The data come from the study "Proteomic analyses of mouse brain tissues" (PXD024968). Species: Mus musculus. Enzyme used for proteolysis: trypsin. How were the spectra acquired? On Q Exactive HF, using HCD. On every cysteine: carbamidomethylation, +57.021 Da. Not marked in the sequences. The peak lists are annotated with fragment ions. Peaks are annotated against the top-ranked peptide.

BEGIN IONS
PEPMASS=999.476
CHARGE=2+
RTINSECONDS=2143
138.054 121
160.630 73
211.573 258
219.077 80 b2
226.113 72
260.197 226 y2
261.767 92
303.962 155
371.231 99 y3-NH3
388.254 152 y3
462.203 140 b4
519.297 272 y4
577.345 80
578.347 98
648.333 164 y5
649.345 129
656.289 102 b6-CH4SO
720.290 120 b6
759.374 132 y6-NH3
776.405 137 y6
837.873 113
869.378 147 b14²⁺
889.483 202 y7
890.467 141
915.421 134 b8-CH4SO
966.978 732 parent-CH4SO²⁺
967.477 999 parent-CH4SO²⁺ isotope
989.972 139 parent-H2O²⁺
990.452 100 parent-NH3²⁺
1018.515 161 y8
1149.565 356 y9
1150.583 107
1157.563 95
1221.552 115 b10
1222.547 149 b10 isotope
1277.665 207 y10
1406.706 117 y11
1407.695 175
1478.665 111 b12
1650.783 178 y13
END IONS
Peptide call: AM(ox)KDEEKMELQEMQLK at M+1 (prob. 0.90)
Mods: oxidation on M2
Calculated mass: 1995.9315 Da